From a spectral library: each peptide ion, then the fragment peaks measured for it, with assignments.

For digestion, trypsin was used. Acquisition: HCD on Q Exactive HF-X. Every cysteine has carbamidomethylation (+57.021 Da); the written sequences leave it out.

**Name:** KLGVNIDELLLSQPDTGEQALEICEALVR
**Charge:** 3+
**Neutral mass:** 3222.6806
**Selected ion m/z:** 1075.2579
# m/z;Abund;Annotation
133.088;100;
177.115;29;
131.072;13;
989.521;11;y8
1095.660;10;b10
900.956;10;y16++
175.099;10;
747.393;9;y6
1102.610;9;y9
860.478;8;y7
1423.835;7;b13
982.570;7;b9
1208.743;7;b11
1173.643;7;y10
1800.900;5;y16
117.093;5;
175.122;4;y1
113.062;4;
221.142;4;
1301.707;3;y11
1295.782;3;b12
500.205;3;internal-PDTGE
219.126;3;
1487.776;3;y13
387.280;3;y3
628.264;3;internal-PDTGEQ
314.139;3;internal-PDT
129.104;3;
458.316;3;y4
892.450;3;y16-NH3++
1406.854;3;
300.917;3;
274.192;3;y2
699.305;2;
869.488;2;b8
120.083;2;
101.073;2;Q immonium
216.102;2;
587.361;2;y5
1081.543;2;
1405.808;2;
300.961;2;
161.120;2;
891.949;2;y16-H2O++
740.433;2;
829.434;2;
941.443;2;
956.469;1;y17-NH3++
157.089;1;
147.115;1;
249.128;1;
1293.685;1;
1053.564;1;
1166.593;1;
213.090;1;
967.556;1;
1378.685;1;
1588.823;1;y14
115.077;1;
548.333;1;b10++
265.170;1;
812.385;1;
1294.714;1;
749.386;1;
Probability: 90%